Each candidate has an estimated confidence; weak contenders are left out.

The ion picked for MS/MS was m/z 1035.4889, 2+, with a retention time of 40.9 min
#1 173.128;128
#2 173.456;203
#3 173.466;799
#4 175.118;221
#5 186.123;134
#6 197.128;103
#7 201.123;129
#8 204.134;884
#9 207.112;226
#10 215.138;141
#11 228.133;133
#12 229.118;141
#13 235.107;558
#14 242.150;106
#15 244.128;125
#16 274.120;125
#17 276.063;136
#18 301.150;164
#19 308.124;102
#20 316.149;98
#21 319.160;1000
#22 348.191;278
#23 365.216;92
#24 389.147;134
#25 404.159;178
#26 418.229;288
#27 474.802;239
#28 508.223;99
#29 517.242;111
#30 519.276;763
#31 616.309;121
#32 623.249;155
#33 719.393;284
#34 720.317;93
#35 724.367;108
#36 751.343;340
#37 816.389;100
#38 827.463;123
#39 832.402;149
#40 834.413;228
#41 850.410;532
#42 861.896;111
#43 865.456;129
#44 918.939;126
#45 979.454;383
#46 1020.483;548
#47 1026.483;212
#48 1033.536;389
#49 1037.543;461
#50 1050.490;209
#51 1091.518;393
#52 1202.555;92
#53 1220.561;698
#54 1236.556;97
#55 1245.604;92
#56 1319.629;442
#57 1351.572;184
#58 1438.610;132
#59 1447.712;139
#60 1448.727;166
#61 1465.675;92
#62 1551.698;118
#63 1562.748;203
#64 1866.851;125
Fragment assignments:
ion	m/z
int SI-CO	173.128
y2-H2O	186.123
int IT-H2O	197.128
int SI	201.123
y2	204.134
a2	207.112
int IT	215.138
int VE	229.118
b2	235.107
int DK	244.128
int LC[+57.0215]	274.120
int C[+57.0215]D	276.063
y3-H2O	301.150
int DSI	316.149
y3	319.160
b3	348.191
int LC[+57.0215]D	389.147
int C[+57.0215]DK	404.159
y4	418.229
b4	508.223
int LC[+57.0215]DK	517.242
y5	519.276
b5	623.249
y7	719.393
y14 2+	724.367
b6	751.343
b7-H2O	832.402
y8	834.413
b7	850.410
y16 2+	861.896
b8	979.454
y10	1020.483
precursor-H2O 2+	1026.483
b9	1050.490
y11	1091.518
y12-H2O	1202.555
y12	1220.561
b11	1236.556
y13	1319.629
b12	1351.572
b13	1438.610
y14	1447.712
y14 13C	1448.727
b14	1551.698
y15	1562.748
b17	1866.851
Best candidate: YALC[+57.0215]DKVEAGEDSITVDGK 99%
Modified residues: carbamidomethylation on C4
Chemical formula: C87H140N22O34S
Theoretical neutral mass: 2068.9623 Da
Explained intensity: 77%
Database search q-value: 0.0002
Precursor neutral mass: 2068.963 Da
Stretches of unproven order: Y1-A2, G10-E11, G18-K19

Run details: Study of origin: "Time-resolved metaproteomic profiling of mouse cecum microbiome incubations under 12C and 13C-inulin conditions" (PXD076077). The digesting enzyme was trypsin. Precursors were fragmented using HCD; instrument: Orbitrap Fusion.